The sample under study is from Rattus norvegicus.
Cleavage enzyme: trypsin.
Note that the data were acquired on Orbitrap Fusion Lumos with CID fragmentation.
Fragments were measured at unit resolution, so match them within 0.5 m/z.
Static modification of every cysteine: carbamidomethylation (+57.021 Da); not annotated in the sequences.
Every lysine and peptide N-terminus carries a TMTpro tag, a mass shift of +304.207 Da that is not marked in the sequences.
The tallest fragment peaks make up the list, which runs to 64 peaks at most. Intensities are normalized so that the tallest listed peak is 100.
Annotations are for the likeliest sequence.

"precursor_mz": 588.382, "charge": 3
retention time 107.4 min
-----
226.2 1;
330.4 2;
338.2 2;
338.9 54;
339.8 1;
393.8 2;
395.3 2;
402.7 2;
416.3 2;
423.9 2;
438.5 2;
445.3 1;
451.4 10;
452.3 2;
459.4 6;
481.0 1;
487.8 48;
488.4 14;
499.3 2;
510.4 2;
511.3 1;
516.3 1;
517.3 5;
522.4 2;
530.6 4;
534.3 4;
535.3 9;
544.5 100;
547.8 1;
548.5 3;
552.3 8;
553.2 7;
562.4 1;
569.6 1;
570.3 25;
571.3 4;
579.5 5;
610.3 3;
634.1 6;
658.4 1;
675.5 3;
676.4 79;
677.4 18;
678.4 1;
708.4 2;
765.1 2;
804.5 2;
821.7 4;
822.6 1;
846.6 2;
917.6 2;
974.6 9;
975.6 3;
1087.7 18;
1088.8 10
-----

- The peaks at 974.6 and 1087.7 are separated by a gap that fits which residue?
  Delta = 113.1; match: leucine or isoleucine (L/I) (residue mass 113.1).

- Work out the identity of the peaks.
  {"y1": 451.4, "y2": 579.5, "y3": 676.4, "y3²⁺": 338.9, "y5": 846.6, "y5²⁺": 423.9, "b6": 917.6, "b6²⁺": 459.4, "b7": 974.6, "b7²⁺": 487.8, "b8": 1087.7, "b8²⁺": 544.5, "b5-H2O²⁺": 393.8, "b8-H2O²⁺": 535.3, "y1 iso1": 452.3, "y3 iso1": 677.4, "b7 iso1": 975.6, "b8 iso1": 1088.8}

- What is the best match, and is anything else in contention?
  SLVTVLGIPQK (near certain, 99%)

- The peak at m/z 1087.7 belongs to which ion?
  m/z 1087.7 = b8; the first 8 residues (SLVTVLGI), charge 1+.

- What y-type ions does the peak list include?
  y1, y2, y3 and y5.

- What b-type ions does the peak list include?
  b6, b7 and b8.

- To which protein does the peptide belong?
  Cell adhesion molecule 3 (Cadm3, Q1WIM3), residues 120 to 130.